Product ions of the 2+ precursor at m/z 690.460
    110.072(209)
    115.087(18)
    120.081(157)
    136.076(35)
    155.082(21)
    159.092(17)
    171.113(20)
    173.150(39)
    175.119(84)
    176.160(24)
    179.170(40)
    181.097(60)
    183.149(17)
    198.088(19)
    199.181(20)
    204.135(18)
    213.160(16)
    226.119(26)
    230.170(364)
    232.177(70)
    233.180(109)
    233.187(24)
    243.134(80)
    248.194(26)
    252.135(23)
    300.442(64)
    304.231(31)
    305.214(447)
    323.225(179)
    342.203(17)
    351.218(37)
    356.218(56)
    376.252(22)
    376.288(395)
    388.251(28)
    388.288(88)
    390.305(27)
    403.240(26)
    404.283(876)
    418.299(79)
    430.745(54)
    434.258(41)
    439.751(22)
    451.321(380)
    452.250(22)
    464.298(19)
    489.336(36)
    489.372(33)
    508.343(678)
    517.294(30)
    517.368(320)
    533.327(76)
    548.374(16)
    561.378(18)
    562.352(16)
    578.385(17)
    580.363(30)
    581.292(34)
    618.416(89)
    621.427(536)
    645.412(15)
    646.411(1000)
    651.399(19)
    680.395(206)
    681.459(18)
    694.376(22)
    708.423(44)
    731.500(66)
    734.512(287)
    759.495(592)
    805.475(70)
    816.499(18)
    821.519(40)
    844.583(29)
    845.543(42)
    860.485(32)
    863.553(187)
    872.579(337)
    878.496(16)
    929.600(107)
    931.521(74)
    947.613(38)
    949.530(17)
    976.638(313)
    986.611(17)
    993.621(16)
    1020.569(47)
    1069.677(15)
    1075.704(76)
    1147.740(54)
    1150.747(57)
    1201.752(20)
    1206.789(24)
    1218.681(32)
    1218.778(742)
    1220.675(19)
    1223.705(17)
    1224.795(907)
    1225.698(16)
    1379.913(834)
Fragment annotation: 451.32 y1 +K[+304.2071], 508.34 y2 +G, 621.43 y3 +L, 734.51 y4 +I, 863.55 y5 +E, 976.64 y6 +L, 404.28 b1 +[+304.2071]-V, 517.37 b2 +L, 646.41 b3 +E, 759.50 b4 +I, 872.58 b5 +L, 929.60 b6 +G, 845.54 y5-H2O, 376.29 a1, 489.37 a2, 618.42 a3, 731.50 a4, 844.58 a5, 681.46 precursor-H2O++, 1379.91 precursor, 171.11 int LG, 243.13 int LE, 356.22 int LEI, 305.21 whole tag
Sequence: [+304.2071]-VLEILGK[+304.2071] (high, 99%)
Formula: C52[13C]14H116N10[15N]4O16
Matched intensity: 60%
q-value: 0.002
Source protein: Nicotinamide phosphoribosyltransferase (NAMPT, P43490)
Location: 324-330
Organism: Homo sapiens
Measured neutral mass: 1378.905 Da

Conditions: Derived from Homo sapiens. Proteins were digested with trypsin. Spectra were acquired on Q Exactive HF-X. The software merged each recognised isotope cluster into one peak at charge 1.